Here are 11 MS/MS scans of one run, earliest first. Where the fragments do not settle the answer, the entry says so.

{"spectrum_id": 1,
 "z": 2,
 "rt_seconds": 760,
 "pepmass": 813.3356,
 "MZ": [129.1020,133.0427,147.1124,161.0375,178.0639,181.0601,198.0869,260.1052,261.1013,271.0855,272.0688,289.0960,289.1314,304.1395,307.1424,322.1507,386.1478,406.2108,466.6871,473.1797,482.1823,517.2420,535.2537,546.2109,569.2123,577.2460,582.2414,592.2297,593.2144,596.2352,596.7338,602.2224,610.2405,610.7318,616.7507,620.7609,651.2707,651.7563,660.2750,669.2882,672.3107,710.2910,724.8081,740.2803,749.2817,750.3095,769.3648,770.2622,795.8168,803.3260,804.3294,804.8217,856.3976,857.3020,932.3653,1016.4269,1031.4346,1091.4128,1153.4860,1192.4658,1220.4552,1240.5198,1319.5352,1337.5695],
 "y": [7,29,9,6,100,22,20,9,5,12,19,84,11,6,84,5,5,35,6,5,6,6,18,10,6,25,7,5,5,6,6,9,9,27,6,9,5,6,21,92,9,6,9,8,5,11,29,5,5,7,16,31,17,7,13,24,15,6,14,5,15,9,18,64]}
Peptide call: C(cam)QPSHC(cam)SPHEVC(cam)K
Match confidence: 0.99
Interpreted peaks: {"147.1124": "y1+", "307.1424": "y2+", "406.2108": "y3+", "535.2537": "y4+", "672.3107": "y5+", "769.3648": "y6+", "856.3976": "y7+", "1016.4269": "y8+", "1153.4860": "y9+", "577.2460": "y9++", "1240.5198": "y10+", "620.7609": "y10++", "1337.5695": "y11+", "669.2882": "y11++", "289.0960": "b2+", "386.1478": "b3+", "473.1797": "b4+", "610.2405": "b5+", "770.2622": "b6+", "857.3020": "b7+", "1091.4128": "b9+", "546.2109": "b9++", "1220.4552": "b10+", "610.7318": "b10++", "1319.5352": "b11+", "740.2803": "b12++", "129.1020": "y1-H2O+", "289.1314": "y2-H2O+", "517.2420": "y4-H2O+", "724.8081": "y12-NH3++", "271.0855": "b2-H2O+", "272.0688": "b2-NH3+", "592.2297": "b5-H2O+", "593.2144": "b5-NH3+", "602.2224": "b10-NH3++", "651.7563": "b11-NH3++", "133.0427": "a1+", "261.1013": "a2+", "582.2414": "a5+", "1192.4658": "a10+", "804.3294": "prec-H2O++", "804.8217": "prec-NH3++", "260.1052": "internal VC(cam)", "304.1395": "internal PSH-H2O", "322.1507": "internal PSH", "482.1823": "internal PSHC(cam)", "569.2123": "internal PSHC(cam)S"}

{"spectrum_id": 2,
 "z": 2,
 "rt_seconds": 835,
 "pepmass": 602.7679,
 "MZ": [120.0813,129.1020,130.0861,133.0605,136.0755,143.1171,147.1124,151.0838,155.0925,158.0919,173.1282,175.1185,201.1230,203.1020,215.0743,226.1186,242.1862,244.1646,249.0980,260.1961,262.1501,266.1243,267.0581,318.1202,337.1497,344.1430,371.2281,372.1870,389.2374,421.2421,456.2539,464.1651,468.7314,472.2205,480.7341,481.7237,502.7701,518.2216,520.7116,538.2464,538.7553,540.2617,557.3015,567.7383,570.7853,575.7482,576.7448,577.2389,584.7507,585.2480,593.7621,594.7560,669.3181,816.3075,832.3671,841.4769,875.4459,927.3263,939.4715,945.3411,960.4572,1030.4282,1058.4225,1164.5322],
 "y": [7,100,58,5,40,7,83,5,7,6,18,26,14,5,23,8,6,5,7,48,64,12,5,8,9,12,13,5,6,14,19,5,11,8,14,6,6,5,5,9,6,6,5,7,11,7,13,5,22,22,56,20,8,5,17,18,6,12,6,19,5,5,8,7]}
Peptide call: EDKYEEEIK and a sodium ion in place of a proton (+21.982 Da), position not fixed by the fragments
Match confidence: 0.90
Interpreted peaks: {"147.1124": "y1+", "260.1961": "y2+", "389.2374": "y3+", "540.2617": "y4+", "832.3671": "y6+", "960.4572": "y7+", "480.7341": "y7++", "538.2464": "y8++", "945.3411": "b7+", "1058.4225": "b8+", "129.1020": "y1-H2O+", "130.0861": "y1-NH3+", "242.1862": "y2-H2O+", "371.2281": "y3-H2O+", "472.2205": "y7-NH3++", "518.2216": "b4-H2O+", "927.3263": "b7-H2O+", "464.1651": "b7-H2O++", "520.7116": "b8-H2O++", "1030.4282": "a8+", "593.7621": "prec-H2O++", "136.0755": "imm(Y)"}

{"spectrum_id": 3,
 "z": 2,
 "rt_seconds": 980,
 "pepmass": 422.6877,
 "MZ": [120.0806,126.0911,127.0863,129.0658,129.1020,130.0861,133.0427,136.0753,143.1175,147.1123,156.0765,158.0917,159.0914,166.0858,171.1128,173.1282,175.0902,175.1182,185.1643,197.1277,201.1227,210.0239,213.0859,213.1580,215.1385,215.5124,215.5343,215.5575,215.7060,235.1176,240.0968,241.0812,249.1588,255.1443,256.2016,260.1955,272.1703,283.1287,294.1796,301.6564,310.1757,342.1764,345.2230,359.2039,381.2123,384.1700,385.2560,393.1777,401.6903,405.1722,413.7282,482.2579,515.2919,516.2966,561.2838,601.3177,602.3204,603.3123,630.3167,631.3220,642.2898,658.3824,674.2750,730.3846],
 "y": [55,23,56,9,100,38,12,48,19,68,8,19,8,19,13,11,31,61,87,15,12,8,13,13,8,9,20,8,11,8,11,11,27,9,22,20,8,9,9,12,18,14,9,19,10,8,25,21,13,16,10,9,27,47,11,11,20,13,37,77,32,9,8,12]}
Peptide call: AMC(cam)TSFK
Match confidence: 0.90
Interpreted peaks: {"147.1123": "y1+", "294.1796": "y2+", "381.2123": "y3+", "482.2579": "y4+", "642.2898": "y5+", "129.1020": "y1-H2O+", "130.0861": "y1-NH3+", "175.0902": "a2+", "120.0806": "imm(F)", "133.0427": "imm(C(cam))"}

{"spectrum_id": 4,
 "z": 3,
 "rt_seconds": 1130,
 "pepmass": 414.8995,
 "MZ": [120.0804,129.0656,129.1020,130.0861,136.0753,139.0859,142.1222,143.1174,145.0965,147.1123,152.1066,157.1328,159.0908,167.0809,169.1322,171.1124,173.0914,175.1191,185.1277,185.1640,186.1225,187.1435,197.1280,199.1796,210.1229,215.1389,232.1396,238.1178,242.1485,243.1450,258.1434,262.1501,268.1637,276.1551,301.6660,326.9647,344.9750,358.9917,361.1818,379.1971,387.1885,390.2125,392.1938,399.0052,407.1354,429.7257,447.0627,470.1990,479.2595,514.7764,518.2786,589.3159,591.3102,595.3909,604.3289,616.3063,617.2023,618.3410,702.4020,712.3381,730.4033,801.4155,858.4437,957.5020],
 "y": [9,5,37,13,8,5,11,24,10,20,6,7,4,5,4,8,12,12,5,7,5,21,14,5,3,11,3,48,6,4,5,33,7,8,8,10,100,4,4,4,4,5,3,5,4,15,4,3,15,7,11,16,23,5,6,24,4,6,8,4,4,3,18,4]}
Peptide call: LTAVGGKPEGWK
Match confidence: 0.99
Interpreted peaks: {"147.1123": "y1+", "390.2125": "y3+", "616.3063": "y5+", "801.4155": "y7+", "858.4437": "y8+", "429.7257": "y8++", "479.2595": "y9++", "514.7764": "y10++", "215.1389": "b2+", "129.1020": "y1-H2O+", "130.0861": "y1-NH3+", "197.1280": "b2-H2O+", "268.1637": "b3-H2O+", "187.1435": "a2+", "243.1450": "internal GGK", "470.1990": "internal PEGW", "159.0908": "imm(W)"}

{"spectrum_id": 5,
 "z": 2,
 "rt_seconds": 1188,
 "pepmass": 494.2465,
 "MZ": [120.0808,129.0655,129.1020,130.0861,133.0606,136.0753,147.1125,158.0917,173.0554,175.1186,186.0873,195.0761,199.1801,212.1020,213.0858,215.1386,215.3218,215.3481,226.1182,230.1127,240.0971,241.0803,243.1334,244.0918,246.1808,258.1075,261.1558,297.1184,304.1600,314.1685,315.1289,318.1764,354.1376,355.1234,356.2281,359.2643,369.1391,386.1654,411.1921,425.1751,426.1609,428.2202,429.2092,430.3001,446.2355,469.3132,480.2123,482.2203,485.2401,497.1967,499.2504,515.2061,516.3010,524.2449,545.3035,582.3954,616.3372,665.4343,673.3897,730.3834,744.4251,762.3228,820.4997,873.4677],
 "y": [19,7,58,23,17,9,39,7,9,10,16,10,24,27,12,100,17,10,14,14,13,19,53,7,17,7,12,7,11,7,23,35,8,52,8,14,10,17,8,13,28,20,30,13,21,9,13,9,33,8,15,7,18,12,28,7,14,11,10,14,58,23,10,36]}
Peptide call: QENAVQGNK
Match confidence: 0.99
Interpreted peaks: {"147.1125": "y1+", "261.1558": "y2+", "318.1764": "y3+", "446.2355": "y4+", "545.3035": "y5+", "616.3372": "y6+", "730.3834": "y7+", "258.1075": "b2+", "129.1020": "y1-H2O+", "130.0861": "y1-NH3+", "429.2092": "y4-NH3+", "240.0971": "b2-H2O+", "241.0803": "b2-NH3+", "354.1376": "b3-H2O+", "355.1234": "b3-NH3+", "425.1751": "b4-H2O+", "426.1609": "b4-NH3+", "524.2449": "b5-H2O+", "230.1127": "a2+", "485.2401": "prec-H2O++", "297.1184": "internal ENA-H2O", "315.1289": "internal ENA"}

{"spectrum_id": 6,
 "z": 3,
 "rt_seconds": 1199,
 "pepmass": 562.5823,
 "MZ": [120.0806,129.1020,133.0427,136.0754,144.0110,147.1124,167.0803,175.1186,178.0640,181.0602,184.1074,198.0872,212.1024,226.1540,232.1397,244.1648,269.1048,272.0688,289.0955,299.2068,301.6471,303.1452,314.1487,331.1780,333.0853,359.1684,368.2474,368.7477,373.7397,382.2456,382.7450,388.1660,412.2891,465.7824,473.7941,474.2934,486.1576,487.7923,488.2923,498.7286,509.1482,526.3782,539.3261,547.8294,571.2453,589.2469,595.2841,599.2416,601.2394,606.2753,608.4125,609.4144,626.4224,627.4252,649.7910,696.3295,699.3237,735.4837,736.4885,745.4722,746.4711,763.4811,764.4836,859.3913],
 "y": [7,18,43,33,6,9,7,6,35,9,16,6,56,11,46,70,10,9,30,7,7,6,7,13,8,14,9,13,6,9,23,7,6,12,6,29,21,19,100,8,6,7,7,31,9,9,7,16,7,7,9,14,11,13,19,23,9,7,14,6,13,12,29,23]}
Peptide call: C(cam)QVSGASHYTTFDGR
Match confidence: 0.99
Interpreted peaks: {"175.1186": "y1+", "232.1397": "y2+", "595.2841": "y5+", "696.3295": "y6+", "859.3913": "y7+", "498.7286": "y8++", "606.2753": "y11++", "649.7910": "y12++", "699.3237": "y13++", "289.0955": "b2+", "388.1660": "b3+", "272.0688": "b2-NH3+", "133.0427": "a1+", "120.0806": "imm(F)", "136.0754": "imm(Y)"}

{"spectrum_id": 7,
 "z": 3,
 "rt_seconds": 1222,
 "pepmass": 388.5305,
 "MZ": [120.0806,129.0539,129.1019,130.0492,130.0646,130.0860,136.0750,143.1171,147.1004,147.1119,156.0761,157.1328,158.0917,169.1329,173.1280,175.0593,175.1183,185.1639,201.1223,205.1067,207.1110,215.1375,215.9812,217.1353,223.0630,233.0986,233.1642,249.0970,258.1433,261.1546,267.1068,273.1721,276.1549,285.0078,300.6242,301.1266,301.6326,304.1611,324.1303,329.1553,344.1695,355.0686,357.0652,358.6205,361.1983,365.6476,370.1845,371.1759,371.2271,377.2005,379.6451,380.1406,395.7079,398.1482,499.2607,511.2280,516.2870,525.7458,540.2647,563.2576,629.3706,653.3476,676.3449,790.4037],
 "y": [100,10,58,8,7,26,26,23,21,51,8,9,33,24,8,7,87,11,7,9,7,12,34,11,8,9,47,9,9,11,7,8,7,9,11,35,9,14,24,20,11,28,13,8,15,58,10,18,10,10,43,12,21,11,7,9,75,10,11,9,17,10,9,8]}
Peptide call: LMEHLYTEK
Match confidence: 0.99
Interpreted peaks: {"147.1119": "y1+", "276.1549": "y2+", "377.2005": "y3+", "540.2647": "y4+", "653.3476": "y5+", "790.4037": "y6+", "395.7079": "y6++", "525.7458": "y8++", "511.2280": "b4+", "129.1019": "y1-H2O+", "130.0860": "y1-NH3+", "258.1433": "y2-H2O+", "217.1353": "a2+", "136.0750": "imm(Y)"}

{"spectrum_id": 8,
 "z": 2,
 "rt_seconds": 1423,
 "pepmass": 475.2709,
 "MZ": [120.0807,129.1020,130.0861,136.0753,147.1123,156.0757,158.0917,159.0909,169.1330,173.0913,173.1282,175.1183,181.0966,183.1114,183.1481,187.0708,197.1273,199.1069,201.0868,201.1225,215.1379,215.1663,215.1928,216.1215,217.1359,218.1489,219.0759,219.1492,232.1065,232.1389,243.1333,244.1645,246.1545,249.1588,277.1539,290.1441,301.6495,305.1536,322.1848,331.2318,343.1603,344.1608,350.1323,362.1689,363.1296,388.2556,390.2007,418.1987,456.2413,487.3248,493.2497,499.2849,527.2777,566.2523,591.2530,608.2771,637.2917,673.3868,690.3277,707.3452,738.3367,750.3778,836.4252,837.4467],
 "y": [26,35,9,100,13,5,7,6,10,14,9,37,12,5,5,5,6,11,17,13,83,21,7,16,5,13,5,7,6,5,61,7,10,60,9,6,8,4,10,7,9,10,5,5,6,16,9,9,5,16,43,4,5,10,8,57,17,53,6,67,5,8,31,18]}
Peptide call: IYGEVGLAK
Match confidence: 0.99
Interpreted peaks: {"147.1123": "y1+", "218.1489": "y2+", "331.2318": "y3+", "388.2556": "y4+", "487.3248": "y5+", "244.1645": "y5++", "673.3868": "y7+", "277.1539": "b2+", "129.1020": "y1-H2O+", "130.0861": "y1-NH3+", "201.1225": "y2-NH3+", "249.1588": "a2+", "343.1603": "internal GEVG", "350.1323": "internal YGE", "136.0753": "imm(Y)"}

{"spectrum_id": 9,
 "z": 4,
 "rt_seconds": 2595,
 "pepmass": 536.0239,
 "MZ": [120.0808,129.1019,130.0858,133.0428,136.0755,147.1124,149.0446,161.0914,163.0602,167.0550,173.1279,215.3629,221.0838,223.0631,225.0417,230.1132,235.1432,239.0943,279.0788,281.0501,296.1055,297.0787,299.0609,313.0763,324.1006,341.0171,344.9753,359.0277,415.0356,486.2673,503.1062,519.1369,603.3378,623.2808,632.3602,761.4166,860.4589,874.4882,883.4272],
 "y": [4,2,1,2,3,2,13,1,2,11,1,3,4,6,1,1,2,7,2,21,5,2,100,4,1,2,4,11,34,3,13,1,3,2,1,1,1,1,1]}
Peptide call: C(cam)YVTQFHPPHIEIQMLK
Match confidence: 0.85
Interpreted peaks: {"147.1124": "y1+", "761.4166": "y6+", "603.3378": "y10++", "324.1006": "b2+", "129.1019": "y1-H2O+", "130.0858": "y1-NH3+", "133.0428": "a1+", "296.1055": "a2+", "120.0808": "imm(F)", "136.0755": "imm(Y)"}

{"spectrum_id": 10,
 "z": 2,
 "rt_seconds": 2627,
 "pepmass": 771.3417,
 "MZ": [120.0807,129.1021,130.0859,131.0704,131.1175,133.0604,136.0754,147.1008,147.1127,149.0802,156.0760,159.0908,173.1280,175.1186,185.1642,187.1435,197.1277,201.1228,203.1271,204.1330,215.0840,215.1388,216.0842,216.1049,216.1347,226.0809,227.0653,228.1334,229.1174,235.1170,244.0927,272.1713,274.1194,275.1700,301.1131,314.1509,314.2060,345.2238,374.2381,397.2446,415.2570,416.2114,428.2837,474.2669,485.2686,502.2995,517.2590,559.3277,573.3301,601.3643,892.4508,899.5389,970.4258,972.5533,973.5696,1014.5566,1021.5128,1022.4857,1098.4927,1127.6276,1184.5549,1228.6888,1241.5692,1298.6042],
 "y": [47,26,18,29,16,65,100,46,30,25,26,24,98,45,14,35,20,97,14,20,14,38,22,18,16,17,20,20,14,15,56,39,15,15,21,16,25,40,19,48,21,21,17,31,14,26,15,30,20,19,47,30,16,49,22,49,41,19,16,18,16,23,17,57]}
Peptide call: DQGGYED(cam)FVEGLR
Match confidence: 0.40
Interpreted peaks: {"175.1186": "y1+", "345.2238": "y3+", "474.2669": "y4+", "573.3301": "y5+", "892.4508": "y7+", "1184.5549": "y9+", "1241.5692": "y10+", "1298.6042": "y11+", "244.0927": "b2+", "301.1131": "b3+", "226.0809": "b2-H2O+", "227.0653": "b2-NH3+", "120.0807": "imm(F)", "136.0754": "imm(Y)"}

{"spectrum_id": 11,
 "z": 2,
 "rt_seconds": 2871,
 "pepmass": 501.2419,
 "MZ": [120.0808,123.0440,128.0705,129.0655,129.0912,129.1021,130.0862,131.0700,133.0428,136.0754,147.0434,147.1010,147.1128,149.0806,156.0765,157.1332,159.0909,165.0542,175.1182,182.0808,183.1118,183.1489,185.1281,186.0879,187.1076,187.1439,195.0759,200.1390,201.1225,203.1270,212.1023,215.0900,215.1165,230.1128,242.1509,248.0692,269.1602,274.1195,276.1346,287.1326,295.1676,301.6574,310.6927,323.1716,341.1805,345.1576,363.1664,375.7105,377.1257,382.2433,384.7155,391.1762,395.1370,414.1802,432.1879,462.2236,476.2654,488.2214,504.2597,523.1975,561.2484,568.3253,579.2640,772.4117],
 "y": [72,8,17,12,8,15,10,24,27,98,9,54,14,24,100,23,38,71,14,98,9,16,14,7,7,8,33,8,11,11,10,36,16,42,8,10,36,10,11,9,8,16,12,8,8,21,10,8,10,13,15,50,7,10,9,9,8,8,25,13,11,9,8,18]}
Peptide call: ALC(cam)SFQIY
Match confidence: 0.99
Interpreted peaks: {"182.0808": "y1+", "295.1676": "y2+", "185.1281": "b2+", "345.1576": "b3+", "432.1879": "b4+", "579.2640": "b5+", "414.1802": "b4-H2O+", "561.2484": "b5-H2O+", "157.1332": "a2+", "363.1664": "internal SFQ", "377.1257": "internal C(cam)SF-H2O", "395.1370": "internal C(cam)SF", "523.1975": "internal C(cam)SFQ", "120.0808": "imm(F)", "133.0428": "imm(C(cam))", "136.0754": "imm(Y)"}

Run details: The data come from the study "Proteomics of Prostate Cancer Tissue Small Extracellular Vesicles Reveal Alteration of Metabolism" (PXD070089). Biological source: Mus musculus. Sample conditions: material: prostate tissue small extracellular vesicles; extract: ultracentrifugation with iodixanol density cushion. Enzymatic digestion was performed using trypsin. Instrument: Q Exactive HF, HCD.